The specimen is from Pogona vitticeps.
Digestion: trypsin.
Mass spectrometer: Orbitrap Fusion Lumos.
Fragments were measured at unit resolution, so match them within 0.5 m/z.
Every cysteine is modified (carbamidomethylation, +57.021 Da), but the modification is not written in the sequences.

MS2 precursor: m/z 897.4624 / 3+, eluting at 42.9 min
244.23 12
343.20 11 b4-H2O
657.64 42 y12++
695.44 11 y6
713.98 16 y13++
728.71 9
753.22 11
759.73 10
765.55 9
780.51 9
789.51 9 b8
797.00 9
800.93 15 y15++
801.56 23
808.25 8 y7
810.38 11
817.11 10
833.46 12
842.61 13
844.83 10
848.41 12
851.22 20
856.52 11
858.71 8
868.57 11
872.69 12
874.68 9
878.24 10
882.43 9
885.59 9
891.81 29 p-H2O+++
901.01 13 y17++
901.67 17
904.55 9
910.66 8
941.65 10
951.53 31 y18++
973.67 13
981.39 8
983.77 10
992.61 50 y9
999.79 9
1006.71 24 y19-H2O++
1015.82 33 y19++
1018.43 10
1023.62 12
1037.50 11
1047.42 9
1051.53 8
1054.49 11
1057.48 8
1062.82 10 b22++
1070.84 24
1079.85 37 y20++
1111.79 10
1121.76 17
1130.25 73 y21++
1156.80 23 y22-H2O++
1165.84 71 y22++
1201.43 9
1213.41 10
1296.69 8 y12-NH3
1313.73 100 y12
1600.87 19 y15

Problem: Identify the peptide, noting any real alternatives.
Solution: SSSVATQQTTVSSIPSHPSIAGKTYR, probability 99%